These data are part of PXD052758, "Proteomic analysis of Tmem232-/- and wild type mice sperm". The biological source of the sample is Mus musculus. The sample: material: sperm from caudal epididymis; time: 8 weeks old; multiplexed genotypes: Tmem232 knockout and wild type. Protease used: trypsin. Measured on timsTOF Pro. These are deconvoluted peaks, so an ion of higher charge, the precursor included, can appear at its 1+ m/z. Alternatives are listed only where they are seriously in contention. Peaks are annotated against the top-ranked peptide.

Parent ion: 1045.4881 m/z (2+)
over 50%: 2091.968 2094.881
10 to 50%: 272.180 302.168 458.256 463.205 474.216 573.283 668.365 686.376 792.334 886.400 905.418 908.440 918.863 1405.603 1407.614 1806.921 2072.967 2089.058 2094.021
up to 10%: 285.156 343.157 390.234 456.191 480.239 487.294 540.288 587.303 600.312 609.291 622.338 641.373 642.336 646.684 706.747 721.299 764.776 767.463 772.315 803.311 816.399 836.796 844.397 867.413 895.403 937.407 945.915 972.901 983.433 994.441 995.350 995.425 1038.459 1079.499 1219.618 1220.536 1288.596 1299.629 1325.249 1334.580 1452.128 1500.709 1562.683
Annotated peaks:
y3 +C(cam)QR	463.205
y5 +EE	721.299
y6 +A	792.334
y7 +L	905.418
y11	1334.580
y12 +A	1405.603
b3 +SLT	302.168
y16-NH3^2+	886.400
b7-NH3	668.365
Proposed peptide: SLTINGVADENALAEEC(cam)QR
Match confidence: 0.90
Other contenders: none in contention
Modified residues: carbamidomethylation on C17
Explained intensity: 16%
Backbone bonds with an ion: 7 of 18
Protein: DnaJ homolog subfamily B member 6 (Dnajb6, O54946)
Protein positions: 227-245
Protein's organism: Mus musculus
Measured neutral mass: 2088.962 Da